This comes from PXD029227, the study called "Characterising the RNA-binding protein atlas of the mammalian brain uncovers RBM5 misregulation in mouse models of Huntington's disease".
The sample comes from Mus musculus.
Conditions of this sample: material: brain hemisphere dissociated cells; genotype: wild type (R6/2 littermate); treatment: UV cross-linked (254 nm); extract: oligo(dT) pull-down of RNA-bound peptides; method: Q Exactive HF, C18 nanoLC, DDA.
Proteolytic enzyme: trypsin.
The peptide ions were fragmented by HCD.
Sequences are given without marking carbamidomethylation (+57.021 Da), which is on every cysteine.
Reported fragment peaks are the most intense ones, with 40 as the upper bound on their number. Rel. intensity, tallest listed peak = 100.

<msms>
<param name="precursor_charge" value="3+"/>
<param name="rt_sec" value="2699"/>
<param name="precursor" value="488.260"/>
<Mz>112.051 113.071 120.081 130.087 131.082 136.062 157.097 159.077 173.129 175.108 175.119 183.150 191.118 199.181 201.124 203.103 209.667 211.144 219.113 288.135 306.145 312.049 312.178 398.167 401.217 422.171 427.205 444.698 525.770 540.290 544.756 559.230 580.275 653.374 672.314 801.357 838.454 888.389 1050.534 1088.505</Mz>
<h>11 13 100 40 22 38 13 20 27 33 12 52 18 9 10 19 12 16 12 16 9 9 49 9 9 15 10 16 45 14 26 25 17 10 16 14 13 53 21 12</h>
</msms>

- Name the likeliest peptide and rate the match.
  TTPLPDGQILDHR (near certain)

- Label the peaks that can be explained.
  312.178 is y2; 525.770 is y9++; 175.108 is a2; 1050.534 is y9; 203.103 is b2; 540.290 is y4; 838.454 is y7; 175.119 is y1; 427.205 is y3; 653.374 is y5; 398.167 is internal PDGQ
Probable second peptide in the scan: GTFASLSELHCDK, charge 3, m/z 488.90; its peaks: 159.077 is b2; 306.145 is b3; 422.171 is y3; 559.230 is y4; 672.314 is y5; 801.357 is y6; 888.389 is y7; 1088.505 is y9